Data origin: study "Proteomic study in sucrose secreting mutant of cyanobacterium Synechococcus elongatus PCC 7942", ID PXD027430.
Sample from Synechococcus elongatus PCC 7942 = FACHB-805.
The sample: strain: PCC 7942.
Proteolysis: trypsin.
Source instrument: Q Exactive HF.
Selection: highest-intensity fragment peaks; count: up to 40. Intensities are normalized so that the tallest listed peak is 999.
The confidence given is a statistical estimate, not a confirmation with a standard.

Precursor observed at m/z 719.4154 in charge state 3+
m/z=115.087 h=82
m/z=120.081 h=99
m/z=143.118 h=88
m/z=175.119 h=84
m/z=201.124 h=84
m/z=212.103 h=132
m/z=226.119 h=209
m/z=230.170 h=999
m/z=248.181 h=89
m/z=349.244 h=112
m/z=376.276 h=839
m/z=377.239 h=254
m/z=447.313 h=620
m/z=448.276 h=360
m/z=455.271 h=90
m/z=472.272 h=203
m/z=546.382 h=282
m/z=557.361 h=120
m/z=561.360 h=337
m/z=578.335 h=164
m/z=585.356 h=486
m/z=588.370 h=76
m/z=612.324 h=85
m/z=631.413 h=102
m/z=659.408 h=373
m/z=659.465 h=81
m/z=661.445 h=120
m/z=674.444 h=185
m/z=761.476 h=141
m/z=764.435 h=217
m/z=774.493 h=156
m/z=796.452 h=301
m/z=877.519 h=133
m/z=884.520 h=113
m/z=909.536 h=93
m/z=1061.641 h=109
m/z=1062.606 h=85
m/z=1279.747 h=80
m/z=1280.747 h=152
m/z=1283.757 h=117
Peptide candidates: {"(tmt)-QNLPNLEGSSIDIVAK(tmt)": 0.99}
Modified residues: a TMT 6/10/11-plex tag on the N-terminus and a TMT 6/10/11-plex tag on K16 | Chemical formula: C89[13C]8H164N22[15N]2O30 | Calculated monoisotopic mass: 2155.2254 Da | Mass error: -0.5 ppm | Intensity explained: 51% | Cleavages seen: 10 of 15 | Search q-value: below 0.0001 | Protein match: Transketolase (Synpcc7942_0538, Q31QU9) | Protein positions: 527-542 | Protein's organism: Synechococcus elongatus | Precursor neutral mass: 2155.224 Da
Interpreted peaks: cleaved tag = 230.170, y1 = 376.276, y2 = 447.313, b3 = 585.356, b5 = 796.452, y3 = 546.382, b2 = 472.272, y5 = 774.493, a3 = 557.361, y8 = 1061.641, b6 = 909.536, y4 = 659.465
Probable second peptide in the scan: (tmt)-FALLSVSDK(tmt)/2 at m/z 719.44, with b2 = 448.276, b3 = 561.360, y3 = 578.335, b4 = 674.444, b5 = 761.476, y5 = 764.435, y6 = 877.519, b8 = 1062.606